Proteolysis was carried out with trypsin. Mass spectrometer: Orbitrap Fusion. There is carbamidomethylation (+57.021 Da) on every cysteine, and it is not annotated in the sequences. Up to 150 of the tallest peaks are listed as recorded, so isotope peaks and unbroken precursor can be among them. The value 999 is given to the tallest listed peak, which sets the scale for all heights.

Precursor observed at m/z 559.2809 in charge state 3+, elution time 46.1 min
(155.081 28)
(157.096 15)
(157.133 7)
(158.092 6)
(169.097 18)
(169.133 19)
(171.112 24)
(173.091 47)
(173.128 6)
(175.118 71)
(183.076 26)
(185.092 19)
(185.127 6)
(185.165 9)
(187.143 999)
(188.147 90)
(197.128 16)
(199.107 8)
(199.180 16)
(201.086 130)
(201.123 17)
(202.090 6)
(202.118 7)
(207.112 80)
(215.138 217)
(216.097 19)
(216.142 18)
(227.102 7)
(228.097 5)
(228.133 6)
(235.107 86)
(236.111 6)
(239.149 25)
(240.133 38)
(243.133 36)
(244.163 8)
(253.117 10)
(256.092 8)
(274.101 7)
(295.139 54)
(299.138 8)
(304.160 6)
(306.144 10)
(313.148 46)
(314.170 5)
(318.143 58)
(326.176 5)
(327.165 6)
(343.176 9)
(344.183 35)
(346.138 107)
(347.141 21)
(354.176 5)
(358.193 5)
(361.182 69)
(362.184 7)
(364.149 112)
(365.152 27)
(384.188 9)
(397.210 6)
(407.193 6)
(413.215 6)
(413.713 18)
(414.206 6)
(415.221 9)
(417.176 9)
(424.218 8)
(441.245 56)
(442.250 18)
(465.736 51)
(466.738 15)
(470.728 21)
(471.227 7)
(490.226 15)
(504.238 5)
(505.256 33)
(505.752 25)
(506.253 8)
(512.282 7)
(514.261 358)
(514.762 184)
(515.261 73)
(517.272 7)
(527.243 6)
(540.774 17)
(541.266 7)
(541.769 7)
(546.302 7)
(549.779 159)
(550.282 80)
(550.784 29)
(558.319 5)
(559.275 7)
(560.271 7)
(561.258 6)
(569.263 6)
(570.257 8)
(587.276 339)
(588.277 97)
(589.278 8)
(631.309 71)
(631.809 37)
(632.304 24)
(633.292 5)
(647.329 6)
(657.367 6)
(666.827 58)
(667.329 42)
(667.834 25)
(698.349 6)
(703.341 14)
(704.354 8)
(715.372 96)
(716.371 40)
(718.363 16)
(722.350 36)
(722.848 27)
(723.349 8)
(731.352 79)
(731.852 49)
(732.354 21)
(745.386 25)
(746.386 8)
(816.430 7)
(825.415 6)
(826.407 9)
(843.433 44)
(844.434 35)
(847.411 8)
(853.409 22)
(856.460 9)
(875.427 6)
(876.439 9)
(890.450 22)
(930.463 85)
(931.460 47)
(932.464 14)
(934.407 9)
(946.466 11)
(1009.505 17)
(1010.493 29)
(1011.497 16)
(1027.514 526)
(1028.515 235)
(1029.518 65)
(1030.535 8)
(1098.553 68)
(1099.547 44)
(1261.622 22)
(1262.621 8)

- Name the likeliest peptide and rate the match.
  TIEAYAPSQKPEGER
Conf.: 99%

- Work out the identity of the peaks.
  157.096 [internal PS-CO], 158.092 [y1-NH3], 169.097 [internal AP], 173.091 [internal EA-CO], 175.118 [y1], 183.076 [internal EA-H2O], 185.092 [internal PS], 187.143 [a2], 188.147 [a2 isotope], 197.128 [b2-H2O], 199.107 [internal PE-CO], 201.086 [internal EA], 202.090 [internal EA isotope], 207.112 [internal AY-CO], 215.138 [b2], 216.097 [internal SQ], 216.142 [b2 isotope], 227.102 [internal PE], 235.107 [internal AY], 236.111 [internal AY isotope], 243.133 [internal IE], 295.139 [internal PSQ-H2O], 304.160 [y2], 306.144 [internal AYA], 313.148 [internal PSQ], 314.170 [internal IEA], 343.176 [y3-H2O], 344.183 [b3], 346.138 [internal EAY-H2O], 347.141 [internal EAY-H2O isotope], 358.193 [y6++], 361.182 [y3], 362.184 [y3 isotope], 364.149 [internal EAY], 365.152 [internal EAY isotope], 384.188 [internal APSQ], 397.210 [b4-H2O], 413.215 [y7-H2O++], 415.221 [b4], 441.245 [internal PSQK], 442.250 [internal PSQK isotope], 465.736 [y8++], 490.226 [y4], 505.256 [y9-H2O++], 505.752 [y9-NH3++], 506.253 [y9-NH3++ isotope], 514.261 [y9++], 514.762 [y9++ isotope], 515.261 [y9++ 2nd isotope], 540.774 [y10-H2O++], 541.266 [y10-NH3++], 541.769 [y10-NH3++ isotope], 549.779 [y10++], 550.282 [y10++ isotope], 550.784 [y10++ 2nd isotope], 569.263 [y5-H2O], 570.257 [y5-NH3], 587.276 [y5], 588.277 [y5 isotope], 589.278 [y5 2nd isotope], 631.309 [y11++], 631.809 [y11++ isotope], 666.827 [y12++], 667.329 [y12++ isotope], 667.834 [y12++ 2nd isotope], 698.349 [y6-NH3], 715.372 [y6], 716.371 [y6 isotope], 722.350 [y13-H2O++], 722.848 [y13-H2O++ isotope], 723.349 [y13-H2O++ 2nd isotope], 731.352 [y13++], 731.852 [y13++ isotope], 732.354 [y13++ 2nd isotope], 825.415 [y7-H2O], 826.407 [y7-NH3], 843.433 [y7], 844.434 [y7 isotope], 930.463 [y8], 931.460 [y8 isotope], 932.464 [y8 2nd isotope], 1009.505 [y9-H2O], 1010.493 [y9-NH3], 1011.497 [y9-NH3 isotope], 1027.514 [y9], 1028.515 [y9 isotope], 1029.518 [y9 2nd isotope], 1098.553 [y10], 1261.622 [y11], 1262.621 [y11 isotope]

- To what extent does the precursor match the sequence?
  m/z calculated: 559.2810. Resulting error: -0.3 ppm.

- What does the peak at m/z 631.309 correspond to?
  Peak at m/z 631.309, assigned y11++: the last 11 residues (YAPSQKPEGER), charge 2+.

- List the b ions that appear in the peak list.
  b2, b3 and b4.